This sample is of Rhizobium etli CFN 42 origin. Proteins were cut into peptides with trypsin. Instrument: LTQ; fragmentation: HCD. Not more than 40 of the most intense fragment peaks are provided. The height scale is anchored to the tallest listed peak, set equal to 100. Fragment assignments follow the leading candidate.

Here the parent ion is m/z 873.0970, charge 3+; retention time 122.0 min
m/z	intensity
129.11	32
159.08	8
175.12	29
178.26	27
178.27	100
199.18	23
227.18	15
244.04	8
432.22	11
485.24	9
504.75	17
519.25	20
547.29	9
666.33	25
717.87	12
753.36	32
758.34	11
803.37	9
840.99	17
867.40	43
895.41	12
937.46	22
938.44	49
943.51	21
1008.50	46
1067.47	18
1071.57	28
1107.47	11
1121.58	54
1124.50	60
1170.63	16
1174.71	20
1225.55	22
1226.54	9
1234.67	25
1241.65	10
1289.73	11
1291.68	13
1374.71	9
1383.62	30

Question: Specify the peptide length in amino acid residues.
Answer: It has 26 residues.

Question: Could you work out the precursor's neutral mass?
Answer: 2616.269 Da, found by subtracting 1.00728 from the m/z and multiplying the difference by 3.

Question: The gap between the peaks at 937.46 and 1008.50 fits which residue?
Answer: Observed 71.04, residue mass 71.04, matched to alanine (A).

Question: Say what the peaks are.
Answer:
175.12: y1 +R
432.22: y4 +GAE
519.25: y5 +S
666.33: y6 +F
753.36: y7 +S
867.40: y8 +N
938.44: y9 +A
1067.47: y10 +E
1124.50: y11 +G
1225.55: y12 +T
1383.62: y14 +GT
227.18: b2 +LL
937.46: b9
1008.50: b10 +A
504.75: b10(2+)
1121.58: b11 +L
1234.67: b12 +L
1107.47: y11-NH3
199.18: a2
159.08: int. GT

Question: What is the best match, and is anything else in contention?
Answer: LLAEGC[Carbamidomethyl]HGVALLGTTGEANSFSGAER (confidence 99%)

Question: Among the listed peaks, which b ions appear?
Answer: b2, b9, b10, b11 and b12.

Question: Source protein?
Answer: Dihydrodipicolinate synthase protein (dapAb, Q2K1W0), residues 34 to 59.

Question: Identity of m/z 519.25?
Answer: The peak at m/z 519.25 is assigned to y5, which represents the last 5 residues (SGAER), charge 1+.